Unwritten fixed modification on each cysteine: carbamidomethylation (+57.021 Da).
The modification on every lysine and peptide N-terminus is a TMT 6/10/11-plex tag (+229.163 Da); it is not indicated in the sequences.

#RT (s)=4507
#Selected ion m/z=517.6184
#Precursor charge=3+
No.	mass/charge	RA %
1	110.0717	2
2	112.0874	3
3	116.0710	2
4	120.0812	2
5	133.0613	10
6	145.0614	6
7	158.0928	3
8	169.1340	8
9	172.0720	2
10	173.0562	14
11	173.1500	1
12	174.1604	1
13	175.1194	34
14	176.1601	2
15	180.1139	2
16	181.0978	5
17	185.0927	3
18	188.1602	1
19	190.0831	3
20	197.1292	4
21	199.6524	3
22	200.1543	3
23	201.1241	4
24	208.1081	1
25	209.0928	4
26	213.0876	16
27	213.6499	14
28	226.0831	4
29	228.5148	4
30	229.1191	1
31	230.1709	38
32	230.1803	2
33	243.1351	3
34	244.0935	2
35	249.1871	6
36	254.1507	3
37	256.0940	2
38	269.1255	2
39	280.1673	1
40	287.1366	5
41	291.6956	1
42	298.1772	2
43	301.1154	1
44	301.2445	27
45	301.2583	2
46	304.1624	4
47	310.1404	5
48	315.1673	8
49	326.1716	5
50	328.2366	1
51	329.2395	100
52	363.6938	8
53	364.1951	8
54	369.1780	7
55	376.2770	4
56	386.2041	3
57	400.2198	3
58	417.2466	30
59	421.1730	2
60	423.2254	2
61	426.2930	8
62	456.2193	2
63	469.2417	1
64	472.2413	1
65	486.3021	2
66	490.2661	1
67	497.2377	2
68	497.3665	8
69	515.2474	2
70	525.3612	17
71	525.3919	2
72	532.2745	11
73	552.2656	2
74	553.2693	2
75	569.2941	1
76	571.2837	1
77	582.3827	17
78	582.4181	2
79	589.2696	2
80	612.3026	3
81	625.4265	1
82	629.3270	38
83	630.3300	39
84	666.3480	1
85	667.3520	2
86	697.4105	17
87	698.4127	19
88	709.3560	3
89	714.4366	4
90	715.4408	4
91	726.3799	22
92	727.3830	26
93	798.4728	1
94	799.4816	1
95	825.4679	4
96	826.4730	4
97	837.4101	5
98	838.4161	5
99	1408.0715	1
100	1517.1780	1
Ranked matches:
1. VPVGDQPPDIER (secure)
Modifications: only the fixed ones
Monoisotopic mass: 1549.8303 Da
Bonds covered: 11 of 11
Species: Saccharomyces cerevisiae
Neutral mass: 1549.833 Da
Residues whose order the peaks leave open: none
Peaks accounted for:
175.1194  y1
304.1624  y2
417.2466  y3
532.2745  y4
629.3270  y5
315.1673  y5++
726.3799  y6
363.6938  y6++
329.2395  b1
426.2930  b2
525.3612  b3
582.3827  b4
697.4105  b5
825.4679  b6
158.0928  y1-NH3
287.1366  y2-NH3
400.2198  y3-NH3
515.2474  y4-NH3
612.3026  y5-NH3
709.3560  y6-NH3
837.4101  y7-NH3
301.2445  a1
497.3665  a3
145.0614  internal GD-CO
169.1340  internal PV-CO
173.0562  internal GD
185.0927  internal PD-CO
197.1292  internal PV
201.1241  internal DI-CO
213.0876  internal PD
229.1191  internal DI
243.1351  internal IE
244.0935  internal DQ
254.1507  internal PVG
301.1154  internal GDQ
310.1404  internal PPD
326.1716  internal PDI
369.1780  internal PVGD
423.2254  internal PPDI
497.2377  internal PVGDQ
552.2656  internal PPDIE
112.0874  immonium R-NH3
230.1709  tag ion
826.4730  b6 isotope

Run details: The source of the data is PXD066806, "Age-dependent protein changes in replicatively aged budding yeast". In terms of species, the sample is from Saccharomyces cerevisiae. The sample: strain: BY4743 (diploid); material: isolated nuclei. Digest: trypsin. MS instrument: Q Exactive.